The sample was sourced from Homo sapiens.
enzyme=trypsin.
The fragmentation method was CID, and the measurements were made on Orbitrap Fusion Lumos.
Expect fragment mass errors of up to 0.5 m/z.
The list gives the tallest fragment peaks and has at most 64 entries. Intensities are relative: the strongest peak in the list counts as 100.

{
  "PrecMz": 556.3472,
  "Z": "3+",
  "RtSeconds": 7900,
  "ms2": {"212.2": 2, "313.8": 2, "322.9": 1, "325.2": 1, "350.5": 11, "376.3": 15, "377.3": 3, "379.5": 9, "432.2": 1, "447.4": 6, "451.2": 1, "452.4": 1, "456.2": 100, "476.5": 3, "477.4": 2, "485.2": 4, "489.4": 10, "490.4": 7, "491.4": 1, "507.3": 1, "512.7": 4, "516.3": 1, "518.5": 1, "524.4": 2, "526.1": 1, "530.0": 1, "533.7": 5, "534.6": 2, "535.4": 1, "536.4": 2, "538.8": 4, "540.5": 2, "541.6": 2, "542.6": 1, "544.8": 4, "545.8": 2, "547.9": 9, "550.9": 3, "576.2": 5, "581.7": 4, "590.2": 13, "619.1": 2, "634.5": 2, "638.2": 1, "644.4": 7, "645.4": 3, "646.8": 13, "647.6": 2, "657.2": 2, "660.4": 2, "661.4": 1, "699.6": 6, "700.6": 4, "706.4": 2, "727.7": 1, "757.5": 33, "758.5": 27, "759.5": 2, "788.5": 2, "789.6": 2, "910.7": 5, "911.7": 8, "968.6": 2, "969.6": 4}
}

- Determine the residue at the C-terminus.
  That is lysine (K).

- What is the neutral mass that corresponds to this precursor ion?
  Result 1666.020 Da; calc: (m/z − 1.00728) × 3.

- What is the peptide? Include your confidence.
  (+229.16)-GQTQIPNPLLK(+229.16), almost certain, 99%

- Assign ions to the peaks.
  350.5 = y(4)++ | 376.3 = y(1) | 377.3 = y(1) isotope | 379.5 = b(5)++ | 456.2 = y(6)++ | 489.4 = y(2) | 512.7 = y(7)++ | 590.2 = b(9)++ | 644.4 = b(4) | 645.4 = b(4) isotope | 646.8 = b(10)++ | 699.6 = y(4) | 757.5 = b(5) | 910.7 = y(6) | 968.6 = b(7)

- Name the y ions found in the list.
  y1, y2, y4, y6 and y7.

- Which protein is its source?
  Transcription termination factor 4, mitochondrial (MTERF4, Q7Z6M4), residues 281 to 291.